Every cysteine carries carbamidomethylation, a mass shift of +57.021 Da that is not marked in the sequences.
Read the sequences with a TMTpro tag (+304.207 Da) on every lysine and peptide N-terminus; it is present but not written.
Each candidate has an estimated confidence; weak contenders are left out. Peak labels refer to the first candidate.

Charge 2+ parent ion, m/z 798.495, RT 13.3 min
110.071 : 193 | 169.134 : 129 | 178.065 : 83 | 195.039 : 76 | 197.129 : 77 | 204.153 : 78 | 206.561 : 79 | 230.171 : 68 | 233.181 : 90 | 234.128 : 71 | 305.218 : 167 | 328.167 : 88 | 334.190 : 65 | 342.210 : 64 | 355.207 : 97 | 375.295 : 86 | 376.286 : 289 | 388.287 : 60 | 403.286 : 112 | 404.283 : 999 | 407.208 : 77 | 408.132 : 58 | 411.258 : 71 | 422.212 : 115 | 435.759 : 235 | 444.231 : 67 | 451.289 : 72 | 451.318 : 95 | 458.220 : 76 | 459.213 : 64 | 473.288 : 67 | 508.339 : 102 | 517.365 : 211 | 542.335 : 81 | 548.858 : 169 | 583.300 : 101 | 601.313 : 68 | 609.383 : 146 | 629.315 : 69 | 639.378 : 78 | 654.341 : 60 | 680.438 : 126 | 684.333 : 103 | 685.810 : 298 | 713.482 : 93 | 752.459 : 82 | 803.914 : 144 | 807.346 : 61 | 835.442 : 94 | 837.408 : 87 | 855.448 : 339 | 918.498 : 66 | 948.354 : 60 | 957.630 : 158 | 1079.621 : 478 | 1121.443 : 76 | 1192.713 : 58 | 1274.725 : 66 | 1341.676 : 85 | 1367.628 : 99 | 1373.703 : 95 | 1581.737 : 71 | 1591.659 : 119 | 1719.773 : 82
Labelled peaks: 451.318: y1 +K; 508.339: y2 +G; 639.378: y3 +M; 752.459: y4 +L; 1079.621: y7 +PVM; 1192.713: y8 +I; 404.283: b1 +V; 517.365: b2 +I; 713.482: b4 +PV; 376.286: a1; 328.167: internal-PVM; 629.315: internal-PVMLMG
Sequences that fit:
1. VIPVMLMGK, 0.99
Calculated mass: 1594.9800 Da
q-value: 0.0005
Taxon: Homo sapiens
Measured neutral mass: 1594.975 Da
Stretches of unproven order: P3-V4

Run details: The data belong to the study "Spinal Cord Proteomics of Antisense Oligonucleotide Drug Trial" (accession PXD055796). This one is from Homo sapiens. Sample details: run type: fraction series; material: spinal cord tissue; extract: high-pH reversed-phase peptide fraction; fraction: 60. Proteins were subjected to digestion with trypsin. Recorded with HCD fragmentation (instrument: Orbitrap Astral).